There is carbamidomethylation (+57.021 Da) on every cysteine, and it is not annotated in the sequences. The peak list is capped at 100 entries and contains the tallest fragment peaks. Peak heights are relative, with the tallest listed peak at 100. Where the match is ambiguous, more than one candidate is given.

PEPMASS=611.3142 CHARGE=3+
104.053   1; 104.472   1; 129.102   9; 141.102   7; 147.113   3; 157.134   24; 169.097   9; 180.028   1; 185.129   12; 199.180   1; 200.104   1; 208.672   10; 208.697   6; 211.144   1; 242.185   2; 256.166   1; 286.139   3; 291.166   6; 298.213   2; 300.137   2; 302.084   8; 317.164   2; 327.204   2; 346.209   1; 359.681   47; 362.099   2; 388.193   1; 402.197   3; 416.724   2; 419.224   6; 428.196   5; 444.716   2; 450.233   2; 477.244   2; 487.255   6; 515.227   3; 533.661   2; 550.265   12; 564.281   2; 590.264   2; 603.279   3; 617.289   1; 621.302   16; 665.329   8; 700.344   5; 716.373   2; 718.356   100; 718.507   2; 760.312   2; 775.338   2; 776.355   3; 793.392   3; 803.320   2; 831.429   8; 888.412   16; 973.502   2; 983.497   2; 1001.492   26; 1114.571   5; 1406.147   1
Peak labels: y1 +K 147.113, y3 +SG 291.166, y4 +Q 419.224, y5 +M 550.265, y6 +A 621.302, y7 +P 718.356, y7++ 359.681, y8 +L 831.429, b2 +IK 242.185, b5 +DMD 603.279, b6 +L 716.373, b8 +DG 888.412, b8++ 444.716, b9 +L 1001.492, b10 +L 1114.571, y1-H2O 129.102, y4-NH3 402.197, y7-H2O 700.344, b9-H2O 983.497, a9 973.502, int PA-CO 141.102, int PA 169.097, int LP 211.144, int LDG 286.139, int PAM 300.137, int DMD 362.099, int PAMQ 428.196, int PAMQS 515.227, immonium M 104.053
Possible sequences:
1. IKDMDLDGLLPAMQSGK (almost certain)
Calculated mass: 1830.9220 Da; Backbone bonds with an ion: 11 of 16; From protein: Amino acid ABC transporter substrate-binding protein (BSQ50_11600, A0A3Q8CHY2); Residues: 88-104; Protein's organism: Liquorilactobacillus nagelii; Observed mass: 1830.921 Da; Residues whose order the peaks leave open: I1-K2, D3-D5, D7-G8, S15-G16

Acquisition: Sample conditions: organism: Liquorilactobacillus hordei; strain: TMW 1.1822; material: whole culture cells; treatment: none (single culture); time: 10 hour; medium: water kefir medium. enzyme=trypsin. Measured on Q Exactive HF (HCD).